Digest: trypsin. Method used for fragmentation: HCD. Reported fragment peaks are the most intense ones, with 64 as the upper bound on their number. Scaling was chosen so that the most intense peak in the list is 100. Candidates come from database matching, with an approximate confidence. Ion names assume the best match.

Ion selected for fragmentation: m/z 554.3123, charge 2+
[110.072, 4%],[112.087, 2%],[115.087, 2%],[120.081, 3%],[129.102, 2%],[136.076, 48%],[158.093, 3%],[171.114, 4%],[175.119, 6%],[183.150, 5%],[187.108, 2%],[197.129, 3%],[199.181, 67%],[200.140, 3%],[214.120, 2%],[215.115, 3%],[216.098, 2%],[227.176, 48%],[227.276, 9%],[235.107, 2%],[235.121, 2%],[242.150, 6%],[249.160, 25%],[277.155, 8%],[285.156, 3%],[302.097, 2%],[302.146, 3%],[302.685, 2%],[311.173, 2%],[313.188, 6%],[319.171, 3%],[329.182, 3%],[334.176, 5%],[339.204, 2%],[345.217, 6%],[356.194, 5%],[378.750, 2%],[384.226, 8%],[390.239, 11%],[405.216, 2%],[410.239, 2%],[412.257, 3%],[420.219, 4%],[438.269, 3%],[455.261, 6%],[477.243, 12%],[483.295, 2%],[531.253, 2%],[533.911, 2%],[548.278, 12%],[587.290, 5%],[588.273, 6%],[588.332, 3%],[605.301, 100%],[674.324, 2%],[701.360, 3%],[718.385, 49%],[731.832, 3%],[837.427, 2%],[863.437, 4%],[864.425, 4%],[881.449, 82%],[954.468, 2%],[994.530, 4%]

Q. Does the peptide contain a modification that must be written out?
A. No, there is none to report.

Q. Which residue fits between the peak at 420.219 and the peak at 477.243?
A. A difference of 57.024 is observed; it matches glycine (G), residue mass 57.021.

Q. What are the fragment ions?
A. 175.119 [y1 +R], 319.171 [y3 +SG], 420.219 [y4 +T], 477.243 [y5 +G], 548.278 [y6 +A], 605.301 [y7 +G], 718.385 [y8 +L], 881.449 [y9 +Y], 994.530 [y10 +I], 227.176 [b2 +LI], 390.239 [b3 +Y], 158.093 [y1-NH3], 215.115 [y2-NH3], 302.146 [y3-NH3], 531.253 [y6-NH3], 587.290 [y7-H2O], 588.273 [y7-NH3], 701.360 [y8-NH3], 863.437 [y9-H2O], 864.425 [y9-NH3], 199.181 [a2], 171.114 [int LG], 242.150 [int LGA], 249.160 [int IY-CO], 277.155 [int IY], 334.176 [int YLG], 405.216 [int YLGA], 112.087 [immonium R-NH3], 136.076 [immonium Y]

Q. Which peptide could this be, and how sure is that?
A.
1) LIYLGAGTSGR: high